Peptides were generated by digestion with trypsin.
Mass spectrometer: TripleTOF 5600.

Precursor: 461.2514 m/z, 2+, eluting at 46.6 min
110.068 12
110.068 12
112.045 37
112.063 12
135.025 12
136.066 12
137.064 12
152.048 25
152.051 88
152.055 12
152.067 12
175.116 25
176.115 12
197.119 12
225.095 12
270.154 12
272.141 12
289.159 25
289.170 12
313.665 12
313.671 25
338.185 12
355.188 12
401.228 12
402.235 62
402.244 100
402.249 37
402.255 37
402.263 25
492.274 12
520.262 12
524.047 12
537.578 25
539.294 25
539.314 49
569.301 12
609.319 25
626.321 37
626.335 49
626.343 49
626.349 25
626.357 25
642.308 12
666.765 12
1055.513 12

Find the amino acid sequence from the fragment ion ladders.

Precursor m/z = 461.2514, charge = 2+, neutral mass = 920.488 Da.

Stepping through the y ions from the C-terminus, beginning from water plus a proton (19.018):
y1 175.116: +156.098 = R
y2 289.159: +114.043 = N
y3 402.244: +113.085 = L/I
y4 539.314: +137.070 = H
y5 626.335: +87.021 = S
From the final y ion to the full peptide (MH+): 295.16 = residues left unassigned

So far the sequence reads [gap 295.16]SHLNR, with masses in place of the unread parts. L is written for L/I.

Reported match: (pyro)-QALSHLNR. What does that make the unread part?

(pyro)-QAL accounts for the 295.16 gap (calc. 295.153).
Its calculated mass is 920.483 Da, and the precursor gives 920.488.

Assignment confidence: 98%
Ion assignments: y1 175.12, y2 289.16, y3 402.24, y4 539.31, y4^2+ 270.15, y5 626.34, y5^2+ 313.67, b5 520.26, y2-NH3 272.14, y5-NH3 609.32, imm. H 110.07